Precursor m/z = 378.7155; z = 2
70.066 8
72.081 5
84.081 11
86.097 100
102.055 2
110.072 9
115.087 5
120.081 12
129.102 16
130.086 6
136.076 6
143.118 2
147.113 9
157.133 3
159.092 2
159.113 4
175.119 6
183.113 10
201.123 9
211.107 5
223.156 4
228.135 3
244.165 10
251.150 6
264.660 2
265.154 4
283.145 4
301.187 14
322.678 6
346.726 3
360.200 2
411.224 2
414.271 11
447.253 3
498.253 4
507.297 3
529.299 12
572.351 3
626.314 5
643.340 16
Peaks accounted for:
ion	m/z
y1 +K	147.113
y2 +P	244.165
y3 +G	301.187
y4 +L	414.271
y5 +D	529.299
y5 2+	265.154
y6 +N	643.340
b2 +LN	228.135
y1-H2O	129.102
y1-NH3	130.086
y6-NH3	626.314
b2-NH3	211.107
Imm-P	70.066
Imm-K-NH3	84.081
Imm-L/I	86.097
Sequence: LNDLGPK
Estimated confidence: confident, 99%
Precursor error: -1.7 ppm
Share of listed intensity explained: 66%
Bond coverage: 6 of 6
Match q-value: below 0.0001
Source protein: Mitochondrial glutamate carrier 2 (A0A7M7HD32)
Location: 212-218
Taxon: Nasonia vitripennis
Neutral mass: 755.416 Da
Order taken from the database: none

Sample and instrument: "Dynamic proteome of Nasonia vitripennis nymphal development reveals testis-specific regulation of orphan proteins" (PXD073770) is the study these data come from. Taxon: Nasonia vitripennis. The peptides come from proteins digested with trypsin. The instrument was Q Exactive HF.